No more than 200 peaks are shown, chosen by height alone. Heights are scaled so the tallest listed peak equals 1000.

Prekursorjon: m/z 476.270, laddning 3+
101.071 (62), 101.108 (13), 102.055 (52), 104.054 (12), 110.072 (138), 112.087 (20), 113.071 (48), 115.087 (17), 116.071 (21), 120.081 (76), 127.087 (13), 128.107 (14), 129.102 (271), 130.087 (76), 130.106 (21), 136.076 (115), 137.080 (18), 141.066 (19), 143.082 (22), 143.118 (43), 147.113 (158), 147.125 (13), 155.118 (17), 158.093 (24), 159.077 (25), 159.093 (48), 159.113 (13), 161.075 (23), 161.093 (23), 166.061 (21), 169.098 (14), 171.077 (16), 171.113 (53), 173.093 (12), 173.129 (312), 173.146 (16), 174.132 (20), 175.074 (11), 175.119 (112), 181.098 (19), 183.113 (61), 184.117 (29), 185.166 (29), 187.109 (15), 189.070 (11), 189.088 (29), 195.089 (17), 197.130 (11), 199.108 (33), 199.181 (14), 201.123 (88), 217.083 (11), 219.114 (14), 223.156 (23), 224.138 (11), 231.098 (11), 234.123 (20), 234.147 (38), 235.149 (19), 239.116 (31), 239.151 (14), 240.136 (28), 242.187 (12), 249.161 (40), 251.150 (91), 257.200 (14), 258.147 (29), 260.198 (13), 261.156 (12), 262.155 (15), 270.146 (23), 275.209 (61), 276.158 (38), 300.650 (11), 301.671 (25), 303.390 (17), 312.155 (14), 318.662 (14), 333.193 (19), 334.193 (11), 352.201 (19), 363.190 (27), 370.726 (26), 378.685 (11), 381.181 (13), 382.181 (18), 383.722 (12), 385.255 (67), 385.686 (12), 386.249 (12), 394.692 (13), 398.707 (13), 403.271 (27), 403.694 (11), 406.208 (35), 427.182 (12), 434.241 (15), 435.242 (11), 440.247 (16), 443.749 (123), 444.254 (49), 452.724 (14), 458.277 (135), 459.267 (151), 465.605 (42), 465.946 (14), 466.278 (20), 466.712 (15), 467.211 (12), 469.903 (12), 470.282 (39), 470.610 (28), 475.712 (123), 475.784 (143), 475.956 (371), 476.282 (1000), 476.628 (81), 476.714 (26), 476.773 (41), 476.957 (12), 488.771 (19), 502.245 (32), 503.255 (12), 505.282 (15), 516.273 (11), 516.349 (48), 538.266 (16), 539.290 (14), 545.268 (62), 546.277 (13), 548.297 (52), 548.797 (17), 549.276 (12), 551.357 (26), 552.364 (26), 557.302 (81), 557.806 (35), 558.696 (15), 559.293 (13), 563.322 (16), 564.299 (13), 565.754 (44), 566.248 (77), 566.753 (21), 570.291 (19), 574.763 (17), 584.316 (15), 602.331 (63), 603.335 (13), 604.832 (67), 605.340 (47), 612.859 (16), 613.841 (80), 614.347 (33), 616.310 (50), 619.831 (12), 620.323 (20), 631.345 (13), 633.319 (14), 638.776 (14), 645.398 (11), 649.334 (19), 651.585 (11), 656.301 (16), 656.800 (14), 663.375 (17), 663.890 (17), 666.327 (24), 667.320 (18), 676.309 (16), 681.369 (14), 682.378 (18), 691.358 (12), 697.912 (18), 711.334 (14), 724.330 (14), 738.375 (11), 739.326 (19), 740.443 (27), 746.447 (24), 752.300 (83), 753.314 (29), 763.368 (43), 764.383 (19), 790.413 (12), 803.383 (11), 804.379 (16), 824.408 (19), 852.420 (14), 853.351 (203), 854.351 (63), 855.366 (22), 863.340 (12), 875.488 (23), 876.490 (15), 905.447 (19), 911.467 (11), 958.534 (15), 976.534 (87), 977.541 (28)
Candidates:
1) TVLHTETEIQKK - 0.99
Elemental formula: C62H107N17O21; Share of listed intensity explained: 27%; Taxon: Homo sapiens; Stretches of unproven order: none
Labelled peaks: 147.113 y1, 275.209 y2, 403.271 y3, 516.349 y4, 645.398 y5, 746.447 y6, 875.488 y7, 976.534 y8, 488.771 y8++, 557.302 y9++, 613.841 y10++, 663.375 y11++, 201.123 b2, 681.369 b6, 129.102 y1-H2O, 130.087 y1-NH3, 257.200 y2-H2O, 385.255 y3-H2O, 386.249 y3-NH3, 958.534 y8-H2O, 548.297 y9-H2O++, 604.832 y10-H2O++, 183.113 b2-H2O, 764.383 b7-H2O, 173.129 a2, 352.201 int LHT, 101.071 Imm-Q, 101.108 Imm-K, 102.055 Imm-E, 110.072 Imm-H, 130.106 y1-H2O 13C, 174.132 a2 13C, 548.797 y9-H2O++ 13C, 557.806 y9++ 13C, 605.340 y10-H2O++ 13C, 614.347 y10++ 13C, 876.490 y7 13C, 977.541 y8 13C

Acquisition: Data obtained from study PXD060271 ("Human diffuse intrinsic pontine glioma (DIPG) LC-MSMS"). Species: Homo sapiens. Digestion of the proteins employed trypsin. Which instrument and fragmentation? Q Exactive HF and HCD.